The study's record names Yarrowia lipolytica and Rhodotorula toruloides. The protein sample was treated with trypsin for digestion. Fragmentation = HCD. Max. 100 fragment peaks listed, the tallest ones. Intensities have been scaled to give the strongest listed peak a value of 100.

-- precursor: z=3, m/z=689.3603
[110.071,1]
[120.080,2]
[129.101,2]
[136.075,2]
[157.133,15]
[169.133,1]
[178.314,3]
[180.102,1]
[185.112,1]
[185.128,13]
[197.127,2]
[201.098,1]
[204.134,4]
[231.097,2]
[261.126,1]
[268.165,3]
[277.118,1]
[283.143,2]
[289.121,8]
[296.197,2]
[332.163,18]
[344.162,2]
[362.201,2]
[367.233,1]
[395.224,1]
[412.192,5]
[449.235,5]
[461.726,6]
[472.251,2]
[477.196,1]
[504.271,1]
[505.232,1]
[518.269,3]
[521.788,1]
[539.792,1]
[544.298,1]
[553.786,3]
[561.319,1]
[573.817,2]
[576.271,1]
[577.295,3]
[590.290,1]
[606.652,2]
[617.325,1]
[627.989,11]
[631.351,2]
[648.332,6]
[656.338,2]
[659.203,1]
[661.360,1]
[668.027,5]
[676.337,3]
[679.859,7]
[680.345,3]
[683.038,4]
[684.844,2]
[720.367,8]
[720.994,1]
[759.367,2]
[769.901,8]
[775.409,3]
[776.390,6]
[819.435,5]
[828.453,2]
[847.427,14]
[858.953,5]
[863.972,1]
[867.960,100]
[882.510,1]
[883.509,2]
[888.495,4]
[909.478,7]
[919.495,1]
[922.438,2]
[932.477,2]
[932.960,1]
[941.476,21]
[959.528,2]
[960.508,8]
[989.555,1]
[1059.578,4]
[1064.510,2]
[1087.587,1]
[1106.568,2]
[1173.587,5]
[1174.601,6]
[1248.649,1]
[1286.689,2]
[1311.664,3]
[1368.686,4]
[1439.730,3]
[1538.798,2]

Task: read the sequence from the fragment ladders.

Precursor m/z = 689.3603, charge = 3+, neutral mass = 2065.059 Da.

Starting from water plus a proton (19.018), the y series reads from the C-terminus:
y2 204.134: +185.116 = possibly G + K
y4 362.201: +158.067 = possibly A + S, or G + T
y5 449.235: +87.034 = S
y6 577.295: +128.060 = Q
y7 648.332: +71.037 = A
y8 776.390: +128.058 = Q
y9 847.427: +71.037 = A
y10 960.508: +113.081 = L/I
y11 1059.578: +99.070 = V
y12 1174.601: +115.023 = D
y13 1311.664: +137.063 = H
y14 1368.686: +57.022 = G
y15 1439.730: +71.044 = A
y16 1538.798: +99.068 = V
End of the y ladder to MH+: 527.27 = residues not identified by this step

With a proton (1.007) as the starting point, the b ladder from the N-terminus reads:
b2 185.128: +184.121 = possibly A + L/I
b3 332.163: +147.035 = M(+15.99)
b 1106.568: +774.405 = residues not identified by this step

From b 332.163, y 1538.798 and the neutral mass: 196.11 = possibly P + V

Partial sequence: [184.121 Da]M(+15.99)[196.11 Da]VAGHDVLAQAQS[158.067 Da][185.116 Da]. Read L as L or I.

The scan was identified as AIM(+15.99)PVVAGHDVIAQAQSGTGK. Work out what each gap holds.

184.121: AI, 184.121 by calculation
196.11: PV, 196.121 by calculation
158.067: GT, 158.069 by calculation
185.116: GK, 185.116 by calculation
The whole peptide comes to 2065.063 Da, against 2065.059 measured.

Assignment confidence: 99%
Explained peaks:
867.960,y18²⁺
941.476,y19²⁺
332.163,b3
157.133,a2
847.427,y9
185.128,b2
627.989,y19³⁺
960.508,y10
769.901,y16²⁺
720.367,y15²⁺
909.478,y19-CH4SO²⁺
648.332,y7
776.390,y8
1174.601,y12
819.435,y17²⁺
668.027,p-CH4SO³⁺
858.953,y18-H2O²⁺
449.235,y5
204.134,y2
1368.686,y14
1059.578,y11
577.295,y6
1311.664,y13
553.786,b11²⁺
676.337,y14-NH3²⁺
1439.730,y15
268.165,b3-CH4SO
759.367,y8-NH3
129.101,y1-H2O
344.162,int(M(+15.99)PV)
197.127,int(PV)
932.477,y19-H2O²⁺
1106.568,b11
656.338,y13²⁺
296.197,int(PVV)
362.201,y4
1538.798,y16
472.251,y10-NH3²⁺
684.844,y14²⁺
110.071,imm H
932.960,y19-NH3²⁺
169.133,int(PV-CO)
367.233,int(PVVA)
261.126,int(IM(+15.99))